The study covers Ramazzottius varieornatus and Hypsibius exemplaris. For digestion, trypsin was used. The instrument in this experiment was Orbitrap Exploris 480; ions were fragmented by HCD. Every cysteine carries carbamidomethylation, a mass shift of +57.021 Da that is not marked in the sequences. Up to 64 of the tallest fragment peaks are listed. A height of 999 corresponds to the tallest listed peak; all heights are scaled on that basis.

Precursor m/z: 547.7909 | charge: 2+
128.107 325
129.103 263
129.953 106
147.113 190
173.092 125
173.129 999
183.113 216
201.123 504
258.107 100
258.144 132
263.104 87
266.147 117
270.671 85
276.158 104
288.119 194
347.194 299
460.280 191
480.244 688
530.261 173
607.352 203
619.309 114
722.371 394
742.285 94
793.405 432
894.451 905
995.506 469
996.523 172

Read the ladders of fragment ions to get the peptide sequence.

Precursor (2+) at m/z 547.7909: neutral mass 1093.567 Da.

The y ladder begins at 19.018 (water plus a proton) and is read from the C-terminus:
y1 147.113: +128.095 = K
y2 276.158: +129.045 = E
y3 347.194: +71.036 = A
y4 460.280: +113.086 = L/I
y5 607.352: +147.072 = F
y6 722.371: +115.019 = D
y7 793.405: +71.034 = A
y8 894.451: +101.046 = T
y9 995.506: +101.055 = T
Spacing between the final y ion and MH+: 99.07 = V

The spectrum matches VTTADFLAEK, whose calculated mass is 1093.566 Da. Note that the steps do not separate L from I.

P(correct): 0.99
Assignments: 129.103 y1-H2O+, 147.113 y1+, 173.092 internal TA, 173.129 a2+, 183.113 b2-H2O+, 201.123 b2+, 258.144 y2-H2O+, 263.104 internal DF, 276.158 y2+, 288.119 internal TAD, 347.194 y3+, 460.280 y4+, 607.352 y5+, 722.371 y6+, 793.405 y7+, 894.451 y8+, 995.506 y9+